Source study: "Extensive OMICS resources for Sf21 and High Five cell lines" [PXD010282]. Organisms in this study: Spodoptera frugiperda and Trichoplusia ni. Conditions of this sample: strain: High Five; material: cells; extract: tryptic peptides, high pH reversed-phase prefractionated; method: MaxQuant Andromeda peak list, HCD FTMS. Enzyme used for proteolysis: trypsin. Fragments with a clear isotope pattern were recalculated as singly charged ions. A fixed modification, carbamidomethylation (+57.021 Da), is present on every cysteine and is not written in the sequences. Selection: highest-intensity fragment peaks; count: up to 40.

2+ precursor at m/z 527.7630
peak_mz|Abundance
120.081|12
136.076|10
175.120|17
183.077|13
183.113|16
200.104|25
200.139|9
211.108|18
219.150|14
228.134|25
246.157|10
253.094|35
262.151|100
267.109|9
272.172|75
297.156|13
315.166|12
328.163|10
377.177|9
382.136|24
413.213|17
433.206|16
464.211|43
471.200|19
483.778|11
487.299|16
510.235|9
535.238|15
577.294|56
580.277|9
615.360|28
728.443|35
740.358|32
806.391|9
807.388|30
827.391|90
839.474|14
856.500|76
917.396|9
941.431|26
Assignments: {"175.120": "y1", "262.151": "y2", "377.177": "y3", "464.211": "y4", "577.294": "y5", "740.358": "y6", "827.391": "y7", "941.431": "y8", "228.134": "b2", "315.166": "b3", "211.108": "b2-NH3", "297.156": "b3-H2O", "200.139": "a2", "136.076": "immonium Y"}
Sequence: LNSYLSN[+0.9840]SR
Assignment confidence: confident
Calculated monoisotopic mass: 1053.5091 Da | Precursor mass error: +2.2 ppm | Matched intensity: 45% | Bond coverage: 8 of 8 | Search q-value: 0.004 | Protein match: Nuclear RNA export factor 1 (LOC113495664, A0A7E5VQ76) | Neutral mass: 1053.511 Da | Order not fixed by the main ion series: none